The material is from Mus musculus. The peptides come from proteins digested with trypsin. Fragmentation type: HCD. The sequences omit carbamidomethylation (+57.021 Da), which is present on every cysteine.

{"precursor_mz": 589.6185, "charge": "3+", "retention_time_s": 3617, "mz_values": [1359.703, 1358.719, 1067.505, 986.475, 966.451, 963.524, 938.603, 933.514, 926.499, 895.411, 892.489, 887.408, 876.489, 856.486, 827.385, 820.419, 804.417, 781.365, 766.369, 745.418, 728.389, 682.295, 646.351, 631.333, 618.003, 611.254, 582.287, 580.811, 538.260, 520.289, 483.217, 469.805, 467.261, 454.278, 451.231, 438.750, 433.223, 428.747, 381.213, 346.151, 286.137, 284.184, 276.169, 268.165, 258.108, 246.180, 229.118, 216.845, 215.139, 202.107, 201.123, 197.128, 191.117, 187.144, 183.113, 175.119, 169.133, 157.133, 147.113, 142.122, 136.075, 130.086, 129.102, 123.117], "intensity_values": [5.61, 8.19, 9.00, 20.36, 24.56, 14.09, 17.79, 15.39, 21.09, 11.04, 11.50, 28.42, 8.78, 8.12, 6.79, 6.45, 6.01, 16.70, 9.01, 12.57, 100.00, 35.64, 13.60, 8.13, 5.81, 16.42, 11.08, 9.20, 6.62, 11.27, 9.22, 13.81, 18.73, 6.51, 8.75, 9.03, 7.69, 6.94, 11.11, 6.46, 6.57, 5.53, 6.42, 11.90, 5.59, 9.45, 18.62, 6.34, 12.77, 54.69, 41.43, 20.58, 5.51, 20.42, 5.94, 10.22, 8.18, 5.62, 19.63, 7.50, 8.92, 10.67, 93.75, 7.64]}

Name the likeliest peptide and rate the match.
{"LTEREEEVVACFER": "99%"}

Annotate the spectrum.
175.119: y1
187.144: a2
197.128: b2-H2O
215.139: b2
433.223: y3-H2O
451.231: y3
611.254: y4
682.295: y5
781.365: y6
827.385: y13 2+
887.408: b7
986.475: b8

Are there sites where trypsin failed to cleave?
Yes; the enzyme missed 1, after R4.